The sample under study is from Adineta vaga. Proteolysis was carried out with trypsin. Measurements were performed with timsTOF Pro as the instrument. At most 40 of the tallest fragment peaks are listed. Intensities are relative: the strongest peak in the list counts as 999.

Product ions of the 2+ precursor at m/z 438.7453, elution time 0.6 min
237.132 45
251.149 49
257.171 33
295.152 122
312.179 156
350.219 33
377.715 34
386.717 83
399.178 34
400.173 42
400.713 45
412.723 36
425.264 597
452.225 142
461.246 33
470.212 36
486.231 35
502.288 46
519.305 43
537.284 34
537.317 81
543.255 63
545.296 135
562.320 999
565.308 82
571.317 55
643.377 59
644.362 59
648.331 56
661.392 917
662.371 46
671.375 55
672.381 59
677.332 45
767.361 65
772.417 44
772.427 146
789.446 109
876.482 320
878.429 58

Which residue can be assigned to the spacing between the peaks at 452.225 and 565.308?
The difference is 113.083, which corresponds to leucine or isoleucine (L/I), residue mass 113.084.

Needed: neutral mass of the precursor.
First m/z − 1.00728, then × 2: 875.476 Da.

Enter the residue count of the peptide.
7 residues in total.

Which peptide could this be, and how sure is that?
SQVHLHR [0.98]

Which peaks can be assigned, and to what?
y2 +HR at 312.179, y3 +L at 425.264, y4 +H at 562.320, y5 +V at 661.392, y6 +Q at 789.446, b4 at 452.225, b5 +L at 565.308, y2-NH3 at 295.152, y4-NH3 at 545.296, y5-NH3 at 644.362, y6-NH3 at 772.417, y6-NH3(2+) at 386.717, a5 at 537.317, precursor at 876.482, internal VH at 237.132, internal HL at 251.149, internal VHL at 350.219

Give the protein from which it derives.
3'-phosphate/5'-hydroxy nucleic acid ligase (XAT740_LOCUS2352, A0A813S1Y7, Adineta ricciae), residues 352 to 358; it is shared, with other genes numbering 8.

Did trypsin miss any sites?
Missed cleavages: none.

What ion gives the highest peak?
The peak at m/z 562.320 is y4: the last 4 residues (HLHR), charge 1+.